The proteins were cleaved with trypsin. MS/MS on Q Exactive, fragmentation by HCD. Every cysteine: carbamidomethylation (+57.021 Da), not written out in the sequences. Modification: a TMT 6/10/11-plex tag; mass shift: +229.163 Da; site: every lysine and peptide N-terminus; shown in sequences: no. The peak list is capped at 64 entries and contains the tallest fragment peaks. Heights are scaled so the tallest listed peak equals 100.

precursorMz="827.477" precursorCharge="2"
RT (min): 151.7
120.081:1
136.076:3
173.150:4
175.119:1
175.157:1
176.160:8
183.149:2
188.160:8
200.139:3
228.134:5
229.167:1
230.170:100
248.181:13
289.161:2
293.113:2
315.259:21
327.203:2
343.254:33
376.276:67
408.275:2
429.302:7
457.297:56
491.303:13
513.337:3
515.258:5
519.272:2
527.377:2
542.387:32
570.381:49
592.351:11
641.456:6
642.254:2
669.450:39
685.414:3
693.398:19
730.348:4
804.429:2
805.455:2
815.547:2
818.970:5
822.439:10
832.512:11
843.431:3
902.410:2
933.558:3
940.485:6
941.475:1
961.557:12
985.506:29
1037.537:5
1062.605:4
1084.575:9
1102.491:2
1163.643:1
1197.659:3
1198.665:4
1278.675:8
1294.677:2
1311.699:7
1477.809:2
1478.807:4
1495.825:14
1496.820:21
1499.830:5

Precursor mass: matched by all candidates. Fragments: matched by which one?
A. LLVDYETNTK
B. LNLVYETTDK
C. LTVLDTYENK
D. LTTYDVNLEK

Answer: B, LNLVYETTDK.

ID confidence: 0.99
Peak identities:
y1: 376.276
y2: 491.303
y3: 592.351
y4: 693.398
y5: 822.439
y6: 985.506
y7: 1084.575
y8: 1197.659
y9: 1311.699
b1: 343.254
b2: 457.297
b3: 570.381
b4: 669.450
b5: 832.512
b6: 961.557
b7: 1062.605
b8: 1163.643
b9: 1278.675
y5-H2O: 804.429
y9-NH3: 1294.677
a1: 315.259
a2: 429.302
a3: 542.387
a4: 641.456
a6: 933.558
prec-NH3^2: 818.970
internal-NL-CO: 200.139
internal-NL: 228.134
internal-YE: 293.113
internal-NLV: 327.203
imm. Y: 136.076
tag ion: 230.170
y8 13C: 1198.665